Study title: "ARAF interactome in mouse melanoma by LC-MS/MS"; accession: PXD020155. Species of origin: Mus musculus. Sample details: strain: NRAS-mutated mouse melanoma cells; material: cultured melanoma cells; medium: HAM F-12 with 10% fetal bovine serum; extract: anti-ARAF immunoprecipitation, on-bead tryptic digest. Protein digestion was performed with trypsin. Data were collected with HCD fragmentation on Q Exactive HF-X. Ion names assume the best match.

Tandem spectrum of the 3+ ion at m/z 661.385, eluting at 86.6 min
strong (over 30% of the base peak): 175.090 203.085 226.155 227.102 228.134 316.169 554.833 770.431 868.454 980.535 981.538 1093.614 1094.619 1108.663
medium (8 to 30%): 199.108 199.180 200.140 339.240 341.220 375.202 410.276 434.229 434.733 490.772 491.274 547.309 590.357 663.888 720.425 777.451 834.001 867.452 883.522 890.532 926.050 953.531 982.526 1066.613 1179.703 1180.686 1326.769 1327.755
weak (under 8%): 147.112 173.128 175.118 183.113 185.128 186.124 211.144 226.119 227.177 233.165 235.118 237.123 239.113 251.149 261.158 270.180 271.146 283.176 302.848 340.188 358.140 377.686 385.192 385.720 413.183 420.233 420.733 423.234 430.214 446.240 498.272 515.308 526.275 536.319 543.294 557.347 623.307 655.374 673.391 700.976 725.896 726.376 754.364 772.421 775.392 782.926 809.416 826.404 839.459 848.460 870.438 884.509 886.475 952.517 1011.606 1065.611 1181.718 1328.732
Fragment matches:
175.118	y1 +R
423.234	y3 +FT
536.319	y4 +L
770.431	y6 +PH
385.720	y6^2+
883.522	y7 +L
1011.606	y8 +K
1108.663	y9 +P
554.833	y9^2+
1179.703	y10 +A
590.357	y10^2+
1326.769	y11 +F
663.888	y11^2+
720.425	y12^2+ +I
777.451	y13^2+ +N
834.001	y14^2+ +L
890.532	y15^2+ +L
926.050	y16^2+ +A
203.085	b2 +MA
316.169	b3 +L
543.294	b5 +LN
526.275	b5-17
953.531	b9-18
175.090	a2
655.374	precursor-18^3+
185.128	internal-AL
199.180	internal-LL-28
200.140	internal-LN-28
211.144	internal-LP
226.155	internal-PK
227.177	internal-LL
228.134	internal-LN
233.165	internal-IF-28
235.118	internal-PH
251.149	internal-HL
261.158	internal-IF
339.240	internal-PKL
341.220	internal-LLN
375.202	internal-NIF
410.276	internal-APKL
446.240	internal-NIFA
Interpretation: MALLNIFAPKLPHLFTR
Est. probability: 0.99
Not ruled out: n/a
Molecular formula: C95H152N24O20S | Explained intensity: 58% | Bond coverage: 14 of 16 | From protein: HECT domain E3 ubiquitin protein ligase 4 (Hectd4, E9Q2E4) | Position in protein: 2873-2889 | Order not fixed by the main ion series: P12-H13, F15-T16